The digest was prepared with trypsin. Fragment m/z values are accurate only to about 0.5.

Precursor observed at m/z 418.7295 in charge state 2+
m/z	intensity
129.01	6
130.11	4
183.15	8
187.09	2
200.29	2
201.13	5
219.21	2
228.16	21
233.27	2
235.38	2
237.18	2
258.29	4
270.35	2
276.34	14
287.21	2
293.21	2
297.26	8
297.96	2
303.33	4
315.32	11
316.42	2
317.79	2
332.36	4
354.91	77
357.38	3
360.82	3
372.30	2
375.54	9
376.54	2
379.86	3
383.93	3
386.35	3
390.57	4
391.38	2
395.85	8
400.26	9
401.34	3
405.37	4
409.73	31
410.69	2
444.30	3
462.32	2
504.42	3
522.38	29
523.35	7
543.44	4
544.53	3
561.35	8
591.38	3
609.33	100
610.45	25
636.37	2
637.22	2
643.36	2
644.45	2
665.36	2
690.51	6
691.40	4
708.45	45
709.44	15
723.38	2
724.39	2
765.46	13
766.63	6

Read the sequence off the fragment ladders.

The precursor at m/z 418.7295 with charge 2+ has a neutral mass of 835.444 Da.

Start at 19.018 (water plus a proton) and follow the y series from the C-terminus:
y2 276.34: +257.32 = a gap that may be A + W, or E + K/Q, or R + T (this step gives no order)
y4 522.38: +246.04 = a gap that may be D + M, or F + V, or M(+15.99) + V (this step gives no order)
y5 609.33: +86.95 = S
y6 708.45: +99.12 = V
y7 765.46: +57.01 = G
MH+ exceeds the last y ion by 70.99, corresponding to A

b fragments, read from the N-terminus, starting with one proton (1.007):
b? 129.01: +128.00 = a gap that may be K/Q, or A + G (this step gives no order)
b? 228.16: +99.15 = V
b? 315.32: +87.16 = S
b? 462.32: +147.00 = F
b? 561.35: +99.03 = V
From: last b ion; to: whole peptide (MH+ - H2O); difference: 257.09 = a gap that may be A + W, or E + K/Q, or R + T (this step gives no order)

Partial sequence: AGVSFV<gap 257.32>.

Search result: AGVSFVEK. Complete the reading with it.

Gap 257.32 -> EK (257.138)
Whole peptide: calculated 835.444 Da, measured 835.444.

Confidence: 0.99
Marked peaks: 129.01 = b(2); 228.16 = b(3); 258.29 = y(2)-18; 276.34 = y(2); 297.26 = b(4)-18; 315.32 = b(4); 354.91 = y(6)^2+; 409.73 = p-18^2+; 444.30 = b(5)-18; 462.32 = b(5); 504.42 = y(4)-18; 522.38 = y(4); 523.35 = y(4) 13C; 543.44 = b(6)-18; 561.35 = b(6); 591.38 = y(5)-18; 609.33 = y(5); 610.45 = y(5) 13C; 708.45 = y(6); 709.44 = y(6) 13C; 765.46 = y(7); 766.63 = y(7) 13C